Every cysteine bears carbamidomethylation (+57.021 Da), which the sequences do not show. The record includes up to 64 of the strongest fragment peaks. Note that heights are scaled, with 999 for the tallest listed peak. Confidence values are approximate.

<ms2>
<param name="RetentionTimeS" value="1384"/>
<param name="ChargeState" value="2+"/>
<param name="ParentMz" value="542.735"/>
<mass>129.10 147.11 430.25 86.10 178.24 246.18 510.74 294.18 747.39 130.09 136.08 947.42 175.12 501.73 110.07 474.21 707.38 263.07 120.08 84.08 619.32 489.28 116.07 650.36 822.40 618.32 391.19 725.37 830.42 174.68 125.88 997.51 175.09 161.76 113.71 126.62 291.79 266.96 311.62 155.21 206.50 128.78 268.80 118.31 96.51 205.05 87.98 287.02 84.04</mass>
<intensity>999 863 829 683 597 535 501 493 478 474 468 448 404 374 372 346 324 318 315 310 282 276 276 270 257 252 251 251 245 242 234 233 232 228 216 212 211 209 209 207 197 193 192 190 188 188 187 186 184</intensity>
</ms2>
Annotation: 129.10: y1-H2O; 147.11: y1; 430.25: y3-H2O; 246.18: y2; 510.74: p-CH4SO^2+; 130.09: y1-NH3; 707.38: y6; 263.07: b2; 84.08: K-NH3 immonium; 650.36: y5; 822.40: y7
Ranked matches: {"M[+15.9949]DDGTTW[+15.9949]VK": "more likely than not, 70%"}
Neutral mass: 1083.455 Da

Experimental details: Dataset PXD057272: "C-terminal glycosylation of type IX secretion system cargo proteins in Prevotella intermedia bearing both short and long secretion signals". Source species: Prevotella intermedia ATCC 25611 = DSM 20706. The sample: strain: ATCC 25611; medium: brain-heart infusion and tryptic soy broth with hemin, vitamin K and cysteine; time: 24 h growth. Enzymatic digestion was performed using trypsin. The instrument used was Orbitrap Fusion Lumos.